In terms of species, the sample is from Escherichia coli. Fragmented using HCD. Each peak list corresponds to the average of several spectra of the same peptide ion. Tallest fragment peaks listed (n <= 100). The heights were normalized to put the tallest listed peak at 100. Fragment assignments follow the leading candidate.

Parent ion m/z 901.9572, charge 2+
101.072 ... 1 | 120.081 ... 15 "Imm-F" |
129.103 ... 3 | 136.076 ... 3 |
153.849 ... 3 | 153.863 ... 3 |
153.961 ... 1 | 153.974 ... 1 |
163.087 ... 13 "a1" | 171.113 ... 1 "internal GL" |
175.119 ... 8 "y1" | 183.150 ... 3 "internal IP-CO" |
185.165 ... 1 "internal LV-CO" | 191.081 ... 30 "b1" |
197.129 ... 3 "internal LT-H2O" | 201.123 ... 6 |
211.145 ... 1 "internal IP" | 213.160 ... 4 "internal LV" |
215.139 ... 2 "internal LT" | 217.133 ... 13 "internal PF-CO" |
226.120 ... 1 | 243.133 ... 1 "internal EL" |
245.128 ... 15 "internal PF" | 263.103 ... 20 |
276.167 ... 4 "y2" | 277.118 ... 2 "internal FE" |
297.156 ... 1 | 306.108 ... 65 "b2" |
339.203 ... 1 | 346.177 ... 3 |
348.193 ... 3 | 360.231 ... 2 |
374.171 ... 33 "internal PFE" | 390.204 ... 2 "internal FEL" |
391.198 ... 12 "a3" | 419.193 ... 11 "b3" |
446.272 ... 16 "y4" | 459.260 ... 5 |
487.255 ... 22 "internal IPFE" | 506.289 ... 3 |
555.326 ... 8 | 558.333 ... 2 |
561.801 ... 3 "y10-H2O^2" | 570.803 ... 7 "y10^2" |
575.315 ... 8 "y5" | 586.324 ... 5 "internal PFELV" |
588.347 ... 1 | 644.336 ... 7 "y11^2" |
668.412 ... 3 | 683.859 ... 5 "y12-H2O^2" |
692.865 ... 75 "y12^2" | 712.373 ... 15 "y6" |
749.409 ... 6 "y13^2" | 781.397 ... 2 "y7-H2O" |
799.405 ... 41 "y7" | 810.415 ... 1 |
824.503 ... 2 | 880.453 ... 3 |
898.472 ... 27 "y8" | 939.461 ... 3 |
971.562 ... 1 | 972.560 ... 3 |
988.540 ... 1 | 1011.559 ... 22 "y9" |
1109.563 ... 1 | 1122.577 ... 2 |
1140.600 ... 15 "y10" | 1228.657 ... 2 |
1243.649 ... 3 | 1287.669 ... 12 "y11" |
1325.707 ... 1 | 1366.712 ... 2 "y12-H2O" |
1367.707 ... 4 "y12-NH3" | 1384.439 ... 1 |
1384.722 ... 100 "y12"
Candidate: [Carbamyl]-FDIPFELVSHEGLTR
P(correct): 99%
Modified residues: carbamylation on the N-terminus
Chemical formula: C82H123N21O25
Backbone bonds with an ion: 13 of 14
Protein's organism: Escherichia coli
Residues whose order the peaks leave open: G12-L13